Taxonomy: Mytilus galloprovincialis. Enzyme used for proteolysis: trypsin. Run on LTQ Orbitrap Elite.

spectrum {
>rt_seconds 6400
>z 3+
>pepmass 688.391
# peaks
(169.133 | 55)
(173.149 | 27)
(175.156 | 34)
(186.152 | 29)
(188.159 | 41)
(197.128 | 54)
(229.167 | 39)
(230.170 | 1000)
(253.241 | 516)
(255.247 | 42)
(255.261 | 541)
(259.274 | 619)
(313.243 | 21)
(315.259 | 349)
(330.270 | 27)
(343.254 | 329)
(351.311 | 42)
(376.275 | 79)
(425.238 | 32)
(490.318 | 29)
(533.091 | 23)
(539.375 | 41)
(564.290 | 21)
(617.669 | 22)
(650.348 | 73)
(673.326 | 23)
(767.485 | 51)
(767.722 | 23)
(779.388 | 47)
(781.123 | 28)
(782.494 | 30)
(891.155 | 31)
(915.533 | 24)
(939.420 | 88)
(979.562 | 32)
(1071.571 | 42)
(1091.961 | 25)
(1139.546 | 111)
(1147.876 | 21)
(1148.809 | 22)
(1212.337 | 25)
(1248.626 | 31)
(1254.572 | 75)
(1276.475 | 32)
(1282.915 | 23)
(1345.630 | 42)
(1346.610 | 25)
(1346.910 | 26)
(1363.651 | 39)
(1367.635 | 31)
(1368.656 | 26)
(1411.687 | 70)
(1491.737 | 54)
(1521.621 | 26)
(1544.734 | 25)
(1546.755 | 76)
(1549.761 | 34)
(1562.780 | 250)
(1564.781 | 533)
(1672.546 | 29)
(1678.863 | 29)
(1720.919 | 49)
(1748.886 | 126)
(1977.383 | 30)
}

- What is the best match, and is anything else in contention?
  {"[TMT6plex]-IPVIDK[TMT6plex]C[Carbamidomethyl]EC[Carbamidomethyl]NK[TMT6plex]": 0.99}

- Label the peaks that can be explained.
  m/z 376.275: y_1
m/z 490.318: y_2
m/z 650.348: y_3
m/z 779.388: y_4
m/z 939.420: y_5
m/z 1720.919: y_10
m/z 343.254: b_1
m/z 539.375: b_3
m/z 767.485: b_5
m/z 315.259: a_1
m/z 230.170: whole tag

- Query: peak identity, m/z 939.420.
  Ion: y_5. m/z: 939.420. Corresponds to the last 5 residues (CECNK), charge 1+.

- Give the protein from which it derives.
  Uncharacterized protein (MGAL_10B030373, A0A8B6DR16), residues 2026 to 2036.

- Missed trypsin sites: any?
  1 missed: after K6.

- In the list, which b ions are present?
  b1, b3 and b5.